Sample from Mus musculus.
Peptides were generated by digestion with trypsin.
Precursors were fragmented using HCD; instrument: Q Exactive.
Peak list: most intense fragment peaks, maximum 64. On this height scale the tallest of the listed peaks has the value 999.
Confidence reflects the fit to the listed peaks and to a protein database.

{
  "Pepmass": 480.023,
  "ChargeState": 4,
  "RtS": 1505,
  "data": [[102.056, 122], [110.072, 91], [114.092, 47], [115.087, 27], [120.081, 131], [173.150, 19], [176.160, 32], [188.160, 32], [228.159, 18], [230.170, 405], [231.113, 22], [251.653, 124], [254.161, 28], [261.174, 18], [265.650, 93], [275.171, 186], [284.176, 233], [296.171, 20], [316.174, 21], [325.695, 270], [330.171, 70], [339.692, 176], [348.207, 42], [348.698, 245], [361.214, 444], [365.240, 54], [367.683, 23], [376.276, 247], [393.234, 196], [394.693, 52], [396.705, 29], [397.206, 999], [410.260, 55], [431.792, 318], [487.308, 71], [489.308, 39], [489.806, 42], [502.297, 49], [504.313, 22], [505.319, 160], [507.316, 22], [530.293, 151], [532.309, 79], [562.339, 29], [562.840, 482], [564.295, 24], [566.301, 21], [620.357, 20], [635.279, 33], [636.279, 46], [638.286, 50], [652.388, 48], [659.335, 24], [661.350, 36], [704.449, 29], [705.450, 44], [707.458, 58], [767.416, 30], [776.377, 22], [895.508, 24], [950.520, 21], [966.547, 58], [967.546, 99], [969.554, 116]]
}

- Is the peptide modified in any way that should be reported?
  Yes. To be listed: a TMT 6/10/11-plex tag on the N-terminus, deamidation on N4, a TMT 6/10/11-plex tag on K7 and a TMT 6/10/11-plex tag on K9.

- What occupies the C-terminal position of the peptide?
  Residue: lysine (K).

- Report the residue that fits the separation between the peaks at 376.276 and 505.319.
  With a residue mass of 129.043, glutamate (E) matches the gap of 129.043.

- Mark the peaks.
  102.06 is imm. E; 120.08 is imm. F; 230.17 is intact tag; 275.17 is b2²⁺; 339.69 is b3²⁺; 365.24 is a1; 376.28 is y1; 393.23 is b1; 397.21 is b4²⁺; 431.79 is y3²⁺; 487.31 is y2-H2O; 489.31 is y4²⁺; 489.81 is y4²⁺ isotope; 505.32 is y2; 532.31 is b2-NH3; 562.84 is y5²⁺; 620.36 is y6²⁺; 661.35 is b3-NH3; 776.38 is b4-NH3

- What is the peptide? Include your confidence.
  (+229.16)-YREN(+0.98)FDK(+229.16)EK(+229.16) 99%